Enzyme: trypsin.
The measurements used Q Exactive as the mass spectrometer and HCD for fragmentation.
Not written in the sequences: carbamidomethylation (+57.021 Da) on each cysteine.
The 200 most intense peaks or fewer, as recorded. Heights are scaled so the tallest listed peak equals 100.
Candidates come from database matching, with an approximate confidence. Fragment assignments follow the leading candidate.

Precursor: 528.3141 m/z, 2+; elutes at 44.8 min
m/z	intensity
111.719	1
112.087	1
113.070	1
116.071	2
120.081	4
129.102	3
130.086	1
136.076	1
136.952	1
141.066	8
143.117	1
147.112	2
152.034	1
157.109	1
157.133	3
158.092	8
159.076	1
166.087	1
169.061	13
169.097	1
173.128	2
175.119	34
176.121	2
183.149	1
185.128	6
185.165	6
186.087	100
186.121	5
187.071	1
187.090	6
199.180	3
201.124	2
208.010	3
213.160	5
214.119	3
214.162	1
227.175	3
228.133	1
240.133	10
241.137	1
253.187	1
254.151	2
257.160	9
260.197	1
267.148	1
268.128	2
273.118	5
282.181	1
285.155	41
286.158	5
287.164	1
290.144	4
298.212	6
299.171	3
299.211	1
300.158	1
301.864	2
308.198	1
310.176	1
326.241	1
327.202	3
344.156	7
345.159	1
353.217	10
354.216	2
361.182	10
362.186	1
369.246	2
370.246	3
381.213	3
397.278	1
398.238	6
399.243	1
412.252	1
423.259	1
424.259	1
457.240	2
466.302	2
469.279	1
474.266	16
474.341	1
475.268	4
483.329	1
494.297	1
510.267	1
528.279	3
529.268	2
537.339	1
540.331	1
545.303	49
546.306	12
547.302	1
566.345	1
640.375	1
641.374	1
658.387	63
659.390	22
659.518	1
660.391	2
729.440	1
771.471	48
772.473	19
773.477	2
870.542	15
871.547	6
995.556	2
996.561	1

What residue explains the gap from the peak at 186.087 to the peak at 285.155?
A difference of 99.068 is observed; it matches valine (V), residue mass 99.068.

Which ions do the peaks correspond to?
175.119 is y1, 290.144 is y2, 361.182 is y3, 474.266 is y4, 545.303 is y5, 658.387 is y6, 771.471 is y7, 870.542 is y8, 186.087 is b2, 285.155 is b3, 398.238 is b4, 157.109 is y1-H2O, 273.118 is y2-NH3, 344.156 is y3-NH3, 457.240 is y4-NH3, 640.375 is y6-H2O, 169.061 is b2-NH3, 267.148 is b3-H2O, 268.128 is b3-NH3, 381.213 is b4-NH3, 494.297 is b5-NH3, 158.092 is a2, 257.160 is a3, 370.246 is a4, 157.133 is internal LA-CO, 159.076 is internal AD-CO, 185.128 is internal LA, 185.165 is internal VL-CO, 187.071 is internal AD, 199.180 is internal LL-CO, 213.160 is internal VL, 214.119 is internal NV, 227.175 is internal LL, 298.212 is internal LLA, 326.241 is internal VLL, 327.202 is internal NVL, 369.246 is internal LAIA, 397.278 is internal VLLA, 112.087 is imm. R-NH3, 176.121 is y1 13C, 187.090 is b2 13C, 214.162 is internal VL 13C, 286.158 is b3 13C, 287.164 is b3 13C2, 345.159 is y3-NH3 13C, 362.186 is y3 13C, 399.243 is b4 13C, 475.268 is y4 13C, 546.306 is y5 13C, 659.390 is y6 13C, 660.391 is y6 13C2, 772.473 is y7 13C, 773.477 is y7 13C2, 871.547 is y8 13C

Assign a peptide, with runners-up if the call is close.
ANVLLAIADR (99%)

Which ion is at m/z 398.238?
mz=398.238; ion=b4; description=the first 4 residues (ANVL), charge 1+

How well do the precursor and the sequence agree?
The calculated m/z equals 528.3140; accordingly, the error equals +0.1 ppm.

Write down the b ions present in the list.
b2, b3 and b4.